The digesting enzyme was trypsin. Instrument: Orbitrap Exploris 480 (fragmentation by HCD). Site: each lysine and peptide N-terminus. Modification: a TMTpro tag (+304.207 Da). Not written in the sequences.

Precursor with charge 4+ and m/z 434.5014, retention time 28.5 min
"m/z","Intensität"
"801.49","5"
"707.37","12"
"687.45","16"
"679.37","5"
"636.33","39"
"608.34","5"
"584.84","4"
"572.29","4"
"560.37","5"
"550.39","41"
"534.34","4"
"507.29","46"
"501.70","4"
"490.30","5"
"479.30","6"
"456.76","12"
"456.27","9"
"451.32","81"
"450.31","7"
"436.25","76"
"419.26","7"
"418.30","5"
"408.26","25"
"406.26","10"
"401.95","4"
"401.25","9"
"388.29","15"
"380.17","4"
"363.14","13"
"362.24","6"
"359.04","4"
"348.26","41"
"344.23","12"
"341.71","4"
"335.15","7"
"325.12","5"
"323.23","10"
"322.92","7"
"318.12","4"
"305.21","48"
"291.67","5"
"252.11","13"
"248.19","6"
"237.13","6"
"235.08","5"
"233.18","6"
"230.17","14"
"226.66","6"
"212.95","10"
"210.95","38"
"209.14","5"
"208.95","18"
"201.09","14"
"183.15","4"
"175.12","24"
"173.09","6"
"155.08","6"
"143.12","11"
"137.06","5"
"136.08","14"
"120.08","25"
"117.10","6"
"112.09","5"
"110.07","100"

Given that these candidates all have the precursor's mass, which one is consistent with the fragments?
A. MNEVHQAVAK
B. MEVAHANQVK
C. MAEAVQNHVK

Candidate C, MAEAVQNHVK.

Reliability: 0.99
Peak identities:
451.32 y(1)
550.39 y(2)
687.45 y(3)
344.23 y(3)(2+)
801.49 y(4)
401.25 y(4)(2+)
436.25 b(1)
507.29 b(2)
636.33 b(3)
707.37 b(4)
456.76 y(5)-NH3(2+)
408.26 a(1)
479.30 a(2)
608.34 a(3)
679.37 a(4)
173.09 internal AE-CO
201.09 internal AE
209.14 internal HV-CO
237.13 internal HV
252.11 internal NH
380.17 internal QNH
110.07 imm. H
305.21 whole tag